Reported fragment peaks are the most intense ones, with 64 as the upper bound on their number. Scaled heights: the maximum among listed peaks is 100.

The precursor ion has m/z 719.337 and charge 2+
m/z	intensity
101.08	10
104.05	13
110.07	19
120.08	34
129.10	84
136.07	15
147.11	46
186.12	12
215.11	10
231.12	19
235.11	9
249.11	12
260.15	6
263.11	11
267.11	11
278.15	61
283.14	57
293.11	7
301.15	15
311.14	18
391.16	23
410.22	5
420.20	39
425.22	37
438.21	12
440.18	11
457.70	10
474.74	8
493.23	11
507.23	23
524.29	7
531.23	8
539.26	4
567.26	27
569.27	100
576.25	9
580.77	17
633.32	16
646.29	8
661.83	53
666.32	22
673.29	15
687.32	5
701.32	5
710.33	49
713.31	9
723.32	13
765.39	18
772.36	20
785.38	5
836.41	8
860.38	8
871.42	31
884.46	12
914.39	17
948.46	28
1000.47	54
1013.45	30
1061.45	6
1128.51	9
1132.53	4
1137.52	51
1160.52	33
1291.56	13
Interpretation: DGKHEVVC(+45.99)VFMK (almost certain)
Mods: methylthio (MMTS) blocking on C8
Monoisotopic mass: 1436.6614 Da
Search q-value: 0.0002
Source protein: Novel secreted protein 16 (nsp-16, G3C8V7)
Protein positions: 141-152
Residues the ladder does not order: none
Fragment ions:
- 147.11: y1+
- 278.15: y2+
- 425.22: y3+
- 524.29: y4+
- 673.29: y5+
- 772.36: y6+
- 871.42: y7+
- 1000.47: y8+
- 1137.52: y9+
- 569.27: y9++
- 633.32: y10++
- 661.83: y11++
- 301.15: b3+
- 438.21: b4+
- 567.26: b5+
- 666.32: b6+
- 765.39: b7+
- 914.39: b8+
- 457.70: b8++
- 1013.45: b9+
- 507.23: b9++
- 1160.52: b10+
- 580.77: b10++
- 1291.56: b11+
- 646.29: b11++
- 129.10: y1-H2O+
- 283.14: b3-H2O+
- 420.20: b4-H2O+
- 410.22: a4+
- 539.26: a5+
- 1132.53: a10+
- 710.33: precursor-H2O++
- 186.12: internal GK
- 104.05: imm. M
- 110.07: imm. H
- 120.08: imm. F

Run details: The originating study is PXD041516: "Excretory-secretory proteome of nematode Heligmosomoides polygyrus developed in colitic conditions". Organism(s): Heligmosomoides polygyrus bakeri. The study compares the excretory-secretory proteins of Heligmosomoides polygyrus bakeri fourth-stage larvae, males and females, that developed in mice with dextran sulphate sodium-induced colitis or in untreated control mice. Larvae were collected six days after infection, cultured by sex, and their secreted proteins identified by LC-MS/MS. The proteins underwent trypsin digestion. Mass spectrometer: LTQ Orbitrap Elite.